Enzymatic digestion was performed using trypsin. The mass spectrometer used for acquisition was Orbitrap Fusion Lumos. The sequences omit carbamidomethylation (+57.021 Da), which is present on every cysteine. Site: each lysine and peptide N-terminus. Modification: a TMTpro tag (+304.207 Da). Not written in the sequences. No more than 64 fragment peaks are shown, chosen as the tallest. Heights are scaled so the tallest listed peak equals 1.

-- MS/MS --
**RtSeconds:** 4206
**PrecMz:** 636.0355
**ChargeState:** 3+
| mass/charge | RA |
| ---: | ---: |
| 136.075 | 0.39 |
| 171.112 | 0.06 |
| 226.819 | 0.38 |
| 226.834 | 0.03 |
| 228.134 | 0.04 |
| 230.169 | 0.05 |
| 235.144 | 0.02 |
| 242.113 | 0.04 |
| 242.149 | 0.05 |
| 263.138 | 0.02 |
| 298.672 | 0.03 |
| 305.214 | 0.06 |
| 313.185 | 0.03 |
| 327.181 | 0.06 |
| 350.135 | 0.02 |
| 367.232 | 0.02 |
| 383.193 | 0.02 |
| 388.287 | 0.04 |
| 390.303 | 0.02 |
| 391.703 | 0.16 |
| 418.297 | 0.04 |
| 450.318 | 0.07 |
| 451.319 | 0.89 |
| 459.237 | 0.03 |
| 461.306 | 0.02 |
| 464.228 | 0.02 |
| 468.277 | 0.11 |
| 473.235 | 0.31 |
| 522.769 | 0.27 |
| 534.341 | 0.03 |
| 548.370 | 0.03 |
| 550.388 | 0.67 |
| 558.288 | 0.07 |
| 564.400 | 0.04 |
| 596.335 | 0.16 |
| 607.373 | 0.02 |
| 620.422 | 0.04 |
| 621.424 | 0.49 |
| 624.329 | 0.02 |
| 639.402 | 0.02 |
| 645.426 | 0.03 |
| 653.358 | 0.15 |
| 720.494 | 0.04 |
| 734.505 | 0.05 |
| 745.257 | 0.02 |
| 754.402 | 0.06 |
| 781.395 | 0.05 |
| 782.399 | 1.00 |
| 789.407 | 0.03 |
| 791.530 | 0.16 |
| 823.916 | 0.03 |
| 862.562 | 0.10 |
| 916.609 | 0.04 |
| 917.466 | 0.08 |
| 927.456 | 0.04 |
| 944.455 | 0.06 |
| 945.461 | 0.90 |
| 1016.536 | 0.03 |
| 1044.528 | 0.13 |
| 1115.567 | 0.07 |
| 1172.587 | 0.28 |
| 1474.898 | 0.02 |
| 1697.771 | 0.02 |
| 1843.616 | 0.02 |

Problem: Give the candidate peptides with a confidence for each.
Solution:
  YQGEYVAGLAVK, probability 99%

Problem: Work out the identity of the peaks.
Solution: {"782.40": "b4", "945.46": "b5", "451.32": "y1", "550.39": "y2", "621.42": "y3", "136.08": "Imm-Y", "1172.59": "b8", "791.53": "y5", "596.34": "b2", "653.36": "b3", "1044.53": "b6", "468.28": "b1", "862.56": "y6", "917.47": "a5", "1115.57": "b7", "305.21": "whole tag", "754.40": "a4", "171.11": "internal VA", "242.15": "internal AGL", "734.51": "y4", "228.13": "internal VAG", "927.46": "b5-18", "1016.54": "a6", "313.19": "internal AGLA", "350.14": "internal GEY", "263.14": "internal YV", "235.14": "internal YV-28"}

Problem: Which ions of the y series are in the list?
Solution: y1, y2, y3, y4, y5 and y6.

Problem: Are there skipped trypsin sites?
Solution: None.

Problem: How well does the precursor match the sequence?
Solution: Computed m/z 636.0358, giving -0.5 ppm error.

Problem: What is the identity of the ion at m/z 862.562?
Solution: m/z: 862.562 | Ion: y6 | Description: the last 6 residues (AGLAVK), charge 1+